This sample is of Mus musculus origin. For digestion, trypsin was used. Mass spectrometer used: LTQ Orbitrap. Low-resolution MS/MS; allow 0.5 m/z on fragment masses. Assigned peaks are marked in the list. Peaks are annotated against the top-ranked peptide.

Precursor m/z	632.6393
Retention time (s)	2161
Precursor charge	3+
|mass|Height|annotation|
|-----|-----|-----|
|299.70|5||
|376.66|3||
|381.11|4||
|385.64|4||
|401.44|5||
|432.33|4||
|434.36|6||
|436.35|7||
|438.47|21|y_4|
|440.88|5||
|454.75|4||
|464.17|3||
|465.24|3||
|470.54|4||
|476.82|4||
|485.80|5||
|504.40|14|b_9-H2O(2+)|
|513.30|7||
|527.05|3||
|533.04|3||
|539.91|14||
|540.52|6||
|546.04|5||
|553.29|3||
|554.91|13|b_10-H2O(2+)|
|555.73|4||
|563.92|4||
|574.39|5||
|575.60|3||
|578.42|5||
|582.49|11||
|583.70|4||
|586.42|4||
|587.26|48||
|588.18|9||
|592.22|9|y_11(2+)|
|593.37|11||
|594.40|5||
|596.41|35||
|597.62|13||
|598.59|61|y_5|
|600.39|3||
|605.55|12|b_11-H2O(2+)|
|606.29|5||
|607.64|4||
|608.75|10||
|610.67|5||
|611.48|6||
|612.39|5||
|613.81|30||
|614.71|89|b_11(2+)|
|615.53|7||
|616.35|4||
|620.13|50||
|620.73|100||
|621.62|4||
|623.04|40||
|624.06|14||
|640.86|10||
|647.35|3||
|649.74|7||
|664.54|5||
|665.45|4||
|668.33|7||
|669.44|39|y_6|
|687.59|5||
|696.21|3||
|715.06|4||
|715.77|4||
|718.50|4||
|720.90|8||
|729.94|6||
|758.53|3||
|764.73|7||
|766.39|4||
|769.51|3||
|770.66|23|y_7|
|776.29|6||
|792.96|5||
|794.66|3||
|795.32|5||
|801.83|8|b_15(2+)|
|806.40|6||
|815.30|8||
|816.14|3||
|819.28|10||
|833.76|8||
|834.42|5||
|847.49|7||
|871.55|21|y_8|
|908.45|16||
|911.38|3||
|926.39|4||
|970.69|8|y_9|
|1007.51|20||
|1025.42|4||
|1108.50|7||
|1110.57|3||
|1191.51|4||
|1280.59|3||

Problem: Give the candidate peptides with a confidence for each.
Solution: EEGC(+57.02)THVIVTTAC(+57.02)GSLR(+6.02) - 99%

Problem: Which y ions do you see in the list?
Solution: y4, y5, y6, y7, y8, y9 and y11.

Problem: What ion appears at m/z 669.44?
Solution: The annotation at m/z 669.44 is y_6, which stands for the last 6 residues (ACGSLR), charge 1+.

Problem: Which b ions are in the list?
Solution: b11 and b15.